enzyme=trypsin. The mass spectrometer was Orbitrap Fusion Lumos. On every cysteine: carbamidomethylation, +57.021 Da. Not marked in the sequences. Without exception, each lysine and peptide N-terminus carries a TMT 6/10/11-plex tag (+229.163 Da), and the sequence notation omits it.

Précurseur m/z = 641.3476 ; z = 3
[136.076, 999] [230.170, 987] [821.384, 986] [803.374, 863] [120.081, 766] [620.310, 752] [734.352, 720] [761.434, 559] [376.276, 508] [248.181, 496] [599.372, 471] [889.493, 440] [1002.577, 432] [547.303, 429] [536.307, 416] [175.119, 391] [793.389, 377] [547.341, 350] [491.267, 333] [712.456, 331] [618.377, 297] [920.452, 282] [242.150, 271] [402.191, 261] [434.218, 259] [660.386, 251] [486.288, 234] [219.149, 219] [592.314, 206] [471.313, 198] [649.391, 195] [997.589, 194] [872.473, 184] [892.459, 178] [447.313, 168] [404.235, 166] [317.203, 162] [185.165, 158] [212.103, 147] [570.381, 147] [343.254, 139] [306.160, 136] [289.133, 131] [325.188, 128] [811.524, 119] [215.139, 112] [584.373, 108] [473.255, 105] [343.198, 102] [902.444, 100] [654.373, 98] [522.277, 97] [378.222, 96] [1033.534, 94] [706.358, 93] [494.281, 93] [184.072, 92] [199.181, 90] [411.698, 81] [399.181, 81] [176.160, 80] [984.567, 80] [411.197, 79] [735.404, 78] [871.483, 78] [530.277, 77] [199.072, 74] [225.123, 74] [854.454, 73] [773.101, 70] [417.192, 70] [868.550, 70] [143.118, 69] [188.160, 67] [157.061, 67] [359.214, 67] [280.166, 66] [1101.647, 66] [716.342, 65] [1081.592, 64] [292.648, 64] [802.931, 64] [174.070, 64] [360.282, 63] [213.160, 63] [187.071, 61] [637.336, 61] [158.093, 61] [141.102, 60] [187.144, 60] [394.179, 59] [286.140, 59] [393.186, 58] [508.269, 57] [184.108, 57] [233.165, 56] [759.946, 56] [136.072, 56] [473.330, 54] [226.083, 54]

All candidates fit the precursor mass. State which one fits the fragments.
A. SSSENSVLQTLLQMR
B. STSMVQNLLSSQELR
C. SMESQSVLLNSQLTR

The answer is SSSENSVLQTLLQMR, option A. The b and y ion matches total 17 for A, 3 for B and 2 for C.

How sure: 99%
Peak identities:
230.170	whole tag
821.384	b6+
803.374	b6-H2O+
620.310	b4+
734.352	b5+
761.434	y6+
889.493	y7+
1002.577	y8+
547.303	y4+
175.119	y1+
793.389	a6+
491.267	b3+
920.452	b7+
242.150	internal-LQ
434.218	y3+
660.386	y5+
592.314	a4+
872.473	y7-NH3+
892.459	a7+
404.235	b2+
317.203	b1+
185.165	internal-VL-CO
306.160	y2+
289.133	y2-NH3+
325.188	internal-LQT-H2O
215.139	internal-TL
473.255	b3-H2O+
343.198	internal-LQT
902.444	b7-H2O+
1033.534	b8+
706.358	a5+
984.567	y8-H2O+
871.483	y7-H2O+
530.277	y4-NH3+
417.192	y3-NH3+
1101.647	y9+
716.342	b5-H2O+
213.160	internal-VL
158.093	y1-NH3+
187.144	internal-TL-CO